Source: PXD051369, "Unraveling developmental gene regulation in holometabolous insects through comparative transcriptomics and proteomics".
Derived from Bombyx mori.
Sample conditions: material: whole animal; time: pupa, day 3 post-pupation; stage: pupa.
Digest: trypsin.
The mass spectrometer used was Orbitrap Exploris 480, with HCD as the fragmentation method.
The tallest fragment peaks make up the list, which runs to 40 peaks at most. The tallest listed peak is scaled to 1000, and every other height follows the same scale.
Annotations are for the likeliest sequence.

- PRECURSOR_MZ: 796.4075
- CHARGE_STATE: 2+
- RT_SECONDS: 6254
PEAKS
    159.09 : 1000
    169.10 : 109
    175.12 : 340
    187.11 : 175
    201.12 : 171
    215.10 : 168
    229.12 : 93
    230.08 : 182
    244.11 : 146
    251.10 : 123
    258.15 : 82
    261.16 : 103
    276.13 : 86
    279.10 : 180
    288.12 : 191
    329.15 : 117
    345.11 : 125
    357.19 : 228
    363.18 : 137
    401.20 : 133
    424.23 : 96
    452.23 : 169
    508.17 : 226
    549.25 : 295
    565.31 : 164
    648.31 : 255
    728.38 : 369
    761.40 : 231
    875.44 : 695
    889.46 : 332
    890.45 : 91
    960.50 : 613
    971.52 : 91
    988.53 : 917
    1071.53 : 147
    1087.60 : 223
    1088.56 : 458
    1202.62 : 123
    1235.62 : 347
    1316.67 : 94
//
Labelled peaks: W immonium at 159.09, y1+ at 175.12, GW internal at 244.11, FQ internal at 276.13, b3+ at 357.19, y3+ at 363.18, y5+ at 549.25, y6+ at 648.31, y7+ at 761.40, y8+ at 889.46, y9+ at 960.50, y10-NH3+ at 1071.53, y10+ at 1088.56, y11+ at 1235.62
Possible peptides:
1. LGWFQAQLVGEGMR	confident
Modifications: none
Formula: C72H110N20O19S
Calculated monoisotopic mass: 1590.7977 Da
Error: +1.7 ppm
Matched intensity: 47%
Bonds covered: 9 of 13
Observed mass: 1590.800 Da
Order not shown by the fragments: L1-W3, G10-E11, G12-M13